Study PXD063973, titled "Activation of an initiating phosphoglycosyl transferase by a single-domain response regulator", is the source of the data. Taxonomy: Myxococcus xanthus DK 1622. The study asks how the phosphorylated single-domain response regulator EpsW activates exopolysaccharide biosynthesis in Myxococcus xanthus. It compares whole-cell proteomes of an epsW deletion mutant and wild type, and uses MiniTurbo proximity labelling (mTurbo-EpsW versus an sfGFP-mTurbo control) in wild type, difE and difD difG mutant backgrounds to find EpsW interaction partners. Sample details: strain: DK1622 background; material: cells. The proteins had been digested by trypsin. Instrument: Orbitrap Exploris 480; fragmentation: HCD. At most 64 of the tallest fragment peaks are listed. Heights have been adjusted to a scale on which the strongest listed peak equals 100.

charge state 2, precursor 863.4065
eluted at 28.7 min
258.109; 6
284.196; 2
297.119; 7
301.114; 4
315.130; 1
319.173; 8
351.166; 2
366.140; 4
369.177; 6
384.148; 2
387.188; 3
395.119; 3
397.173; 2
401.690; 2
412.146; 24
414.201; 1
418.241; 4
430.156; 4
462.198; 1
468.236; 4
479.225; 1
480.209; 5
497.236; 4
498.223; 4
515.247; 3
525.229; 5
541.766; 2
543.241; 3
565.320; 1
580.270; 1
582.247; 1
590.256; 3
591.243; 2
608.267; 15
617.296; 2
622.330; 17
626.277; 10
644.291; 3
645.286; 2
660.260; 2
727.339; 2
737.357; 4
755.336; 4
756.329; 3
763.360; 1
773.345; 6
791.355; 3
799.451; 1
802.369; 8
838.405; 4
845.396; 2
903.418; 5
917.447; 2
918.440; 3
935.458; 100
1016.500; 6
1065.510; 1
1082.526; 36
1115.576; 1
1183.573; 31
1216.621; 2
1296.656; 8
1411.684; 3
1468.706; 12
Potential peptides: {"EQGDLTFPTDGFVSGR": "99%"}
Modified residues: none
Error: -1.2 ppm
Bonds covered: 11 of 15
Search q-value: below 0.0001
Protein's organism: Myxococcus xanthus
Neutral mass: 1724.798 Da
Residues whose order the peaks leave open: E1-Q2, G11-F12, S14-R16
Identified fragments: 258.109 b(2), 297.119 b(3)-H2O, 301.114 internal-QGD, 315.130 b(3), 319.173 y(3), 387.188 internal-GDLT, 412.146 b(4)-H2O, 414.201 internal-QGDL, 418.241 y(4), 430.156 b(4), 468.236 y(9)^2, 515.247 a(5), 525.229 b(5)-H2O, 541.766 y(10)^2, 543.241 b(5), 617.296 internal-PTDGFV, 622.330 y(6), 626.277 b(6)-H2O, 644.291 b(6), 737.357 y(7), 763.360 a(7), 773.345 b(7)-H2O, 791.355 b(7), 838.405 y(8), 917.447 y(9)-H2O, 935.458 y(9), 1082.526 y(10), 1183.573 y(11), 1296.656 y(12), 1411.684 y(13), 1468.706 y(14)